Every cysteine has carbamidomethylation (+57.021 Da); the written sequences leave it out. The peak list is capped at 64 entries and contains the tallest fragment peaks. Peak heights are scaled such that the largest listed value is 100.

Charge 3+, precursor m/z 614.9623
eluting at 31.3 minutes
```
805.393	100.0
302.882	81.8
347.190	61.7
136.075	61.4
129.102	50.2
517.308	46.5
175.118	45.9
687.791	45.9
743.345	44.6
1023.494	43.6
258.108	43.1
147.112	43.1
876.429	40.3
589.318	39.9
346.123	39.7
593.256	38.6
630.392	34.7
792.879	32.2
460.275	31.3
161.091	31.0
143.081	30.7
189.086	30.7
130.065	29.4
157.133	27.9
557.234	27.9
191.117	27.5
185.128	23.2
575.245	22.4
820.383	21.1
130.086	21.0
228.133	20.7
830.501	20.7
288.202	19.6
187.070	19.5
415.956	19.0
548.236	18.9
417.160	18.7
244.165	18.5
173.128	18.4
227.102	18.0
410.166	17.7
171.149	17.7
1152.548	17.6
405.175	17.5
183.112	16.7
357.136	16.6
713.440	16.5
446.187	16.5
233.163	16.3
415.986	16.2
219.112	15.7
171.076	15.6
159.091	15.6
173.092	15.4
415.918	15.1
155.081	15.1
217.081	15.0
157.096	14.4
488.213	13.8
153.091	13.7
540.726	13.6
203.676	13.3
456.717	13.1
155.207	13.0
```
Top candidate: STGEAFVQFASQ(+0.98)EIAEK
Conf.: probable
Modified residues: deamidation on Q12; Precursor error: -1.8 ppm; Cleavages seen: 10 of 16; Precursor neutral mass: 1841.865 Da; Residues the ladder does not order: S1-T2, G3-A5, V7-Q8, S11-Q12, A15-E16
Peak assignments: {"y1-H2O": 129.102, "y1-NH3": 130.086, "y1": 147.112, "a2": 161.091, "b2-H2O": 171.076, "b2": 189.086, "int(GEA)": 258.108, "int(SQ(+0.98)E)": 346.123, "y3": 347.190, "b4-H2O": 357.136, "int(GEAF)": 405.175, "int(ASQ(+0.98)E)": 417.160, "b5": 446.187, "y4": 460.275, "b6-H2O": 575.245, "y5": 589.318, "b6": 593.256, "y7": 805.393, "b8": 820.383, "y8": 876.429, "y9": 1023.494}

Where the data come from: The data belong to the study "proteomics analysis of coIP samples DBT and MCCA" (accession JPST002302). Source organism: Mus musculus. Sample conditions: treatment: anti-MCCA antibody pull-down. Protease for the digest: trypsin. Acquisition: HCD on Q Exactive.